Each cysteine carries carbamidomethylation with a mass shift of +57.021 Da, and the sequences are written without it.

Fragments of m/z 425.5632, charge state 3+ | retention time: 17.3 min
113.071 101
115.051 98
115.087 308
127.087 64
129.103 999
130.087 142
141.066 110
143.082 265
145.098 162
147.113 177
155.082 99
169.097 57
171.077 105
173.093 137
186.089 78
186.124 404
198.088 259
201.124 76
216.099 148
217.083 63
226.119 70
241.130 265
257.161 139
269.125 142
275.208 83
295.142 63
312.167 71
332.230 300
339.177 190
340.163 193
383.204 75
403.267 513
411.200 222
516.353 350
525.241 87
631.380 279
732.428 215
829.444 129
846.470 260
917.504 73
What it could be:
1. GGTAAANTDLAGKK [secure]
Calculated monoisotopic mass: 1273.6626 Da; Intensity explained: 84%; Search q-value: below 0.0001; Neutral mass: 1273.668 Da; Order taken from the database: none
Assigned peaks: 115.05 b2 | 115.09 AA-CO internal | 129.10 y1-H2O | 130.09 y1-NH3 | 143.08 AA internal | 145.10 TA-CO internal | 147.11 y1 | 155.08 TA-H2O internal | 173.09 TA internal | 186.09 AN internal | 186.12 GK internal | 198.09 b3-H2O | 216.10 b3 | 217.08 TD internal | 257.16 AGK internal | 269.13 b4-H2O | 275.21 y2 | 332.23 y3 | 340.16 b5-H2O | 403.27 y4 | 411.20 b6-H2O | 516.35 y5 | 525.24 b7-H2O | 631.38 y6 | 732.43 y7 | 829.44 y8-NH3 | 846.47 y8 | 917.50 y9

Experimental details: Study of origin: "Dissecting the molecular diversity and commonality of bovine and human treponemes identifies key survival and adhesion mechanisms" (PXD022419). Sample conditions: material: cell pellet. Digest: trypsin. Analysis was carried out on Q Exactive.